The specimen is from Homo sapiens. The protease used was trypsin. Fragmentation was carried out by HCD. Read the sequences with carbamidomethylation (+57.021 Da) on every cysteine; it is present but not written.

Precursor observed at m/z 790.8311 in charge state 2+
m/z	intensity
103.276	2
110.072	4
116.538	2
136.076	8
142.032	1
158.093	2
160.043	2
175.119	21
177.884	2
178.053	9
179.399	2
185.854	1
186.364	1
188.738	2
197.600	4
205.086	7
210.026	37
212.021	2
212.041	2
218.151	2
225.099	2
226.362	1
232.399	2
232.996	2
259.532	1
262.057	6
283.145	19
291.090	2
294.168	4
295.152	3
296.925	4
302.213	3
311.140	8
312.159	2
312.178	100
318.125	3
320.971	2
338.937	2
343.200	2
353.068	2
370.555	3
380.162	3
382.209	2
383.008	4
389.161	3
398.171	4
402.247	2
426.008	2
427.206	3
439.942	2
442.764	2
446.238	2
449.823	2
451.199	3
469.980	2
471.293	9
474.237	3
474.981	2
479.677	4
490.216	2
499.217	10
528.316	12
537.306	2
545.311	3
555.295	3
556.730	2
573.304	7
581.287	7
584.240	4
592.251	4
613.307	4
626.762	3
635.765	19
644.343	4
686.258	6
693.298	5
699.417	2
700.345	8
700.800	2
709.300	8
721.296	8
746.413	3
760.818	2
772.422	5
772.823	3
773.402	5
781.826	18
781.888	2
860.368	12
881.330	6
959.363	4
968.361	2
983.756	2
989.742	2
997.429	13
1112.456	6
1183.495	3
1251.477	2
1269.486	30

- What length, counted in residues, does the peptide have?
  It has 13 residues.

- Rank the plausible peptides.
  {"YFSADHCSSVDHR": "secure, 99%"}

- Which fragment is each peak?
  - 110.07: imm(H)
- 136.08: imm(Y)
- 158.09: y1-NH3
- 175.12: y1
- 283.15: a2
- 294.17: y2-H2O
- 295.15: y2-NH3
- 311.14: b2
- 312.18: y2
- 380.16: b3-H2O
- 398.17: b3
- 427.21: y3
- 451.20: b4-H2O
- 490.22: y8-H2O^2
- 499.22: y8^2
- 556.73: y9^2
- 584.24: b5
- 592.25: y10^2
- 613.31: y5
- 626.76: y11-H2O^2
- 635.77: y11^2
- 693.30: a6
- 700.35: y6
- 709.30: y12^2
- 721.30: b6
- 781.83: p-H2O^2
- 860.37: y7
- 881.33: b7
- 968.36: b8
- 997.43: y8
- 1112.46: y9
- 1183.50: y10
- 1251.48: b11-H2O
- 1269.49: b11

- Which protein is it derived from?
  Zinc finger protein 318 (ZNF318, Q5VUA4), residues 639 to 651.